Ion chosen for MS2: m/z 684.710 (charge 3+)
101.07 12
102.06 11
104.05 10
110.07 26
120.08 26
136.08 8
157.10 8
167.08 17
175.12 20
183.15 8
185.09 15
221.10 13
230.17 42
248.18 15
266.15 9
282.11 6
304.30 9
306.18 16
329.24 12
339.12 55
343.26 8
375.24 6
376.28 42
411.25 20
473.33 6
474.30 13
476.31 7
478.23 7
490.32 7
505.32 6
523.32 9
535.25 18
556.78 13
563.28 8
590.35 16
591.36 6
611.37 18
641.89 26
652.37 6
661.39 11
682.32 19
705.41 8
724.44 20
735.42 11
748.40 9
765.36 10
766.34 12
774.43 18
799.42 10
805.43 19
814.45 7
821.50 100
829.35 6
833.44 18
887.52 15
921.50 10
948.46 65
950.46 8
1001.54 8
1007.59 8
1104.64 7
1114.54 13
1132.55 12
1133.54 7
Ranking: {"(tmt)-VFNAGDDPSVPLHVLSR": "almost certain, 99%"}
PTMs: a TMT 6/10/11-plex tag on the N-terminus
Theoretical neutral mass: 2051.1003 Da
Intensity explained: 50%
Bonds covered: 14 of 16
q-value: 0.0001
Protein's organism: Rattus norvegicus
Precursor neutral mass: 2051.108 Da
Residues the ladder does not order: G5-D6, L15-S16
Fragment annotation: 110.07 [immonium H]; 120.08 [immonium F]; 157.10 [internal-PS-CO]; 167.08 [internal-PS-H2O]; 175.12 [y1]; 185.09 [internal-PS]; 230.17 [tag ion]; 306.18 [y5^2+]; 329.24 [b1]; 375.24 [y3]; 411.25 [y7^2+]; 474.30 [y4]; 476.31 [b2]; 590.35 [b3]; 611.37 [y5]; 661.39 [b4]; 724.44 [y6]; 821.50 [y7]; 833.44 [b6]; 948.46 [b7]; 1007.59 [y9]; 1114.54 [b9-H2O]; 1132.55 [b9]

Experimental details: The sample is from Rattus norvegicus. Recorded for this sample: material: adenohypophysis; multiplexed conditions: negative control and GnRH (gonadorelin) treated. The proteins were cleaved with trypsin. Note that the data were acquired on Q Exactive HF with HCD fragmentation.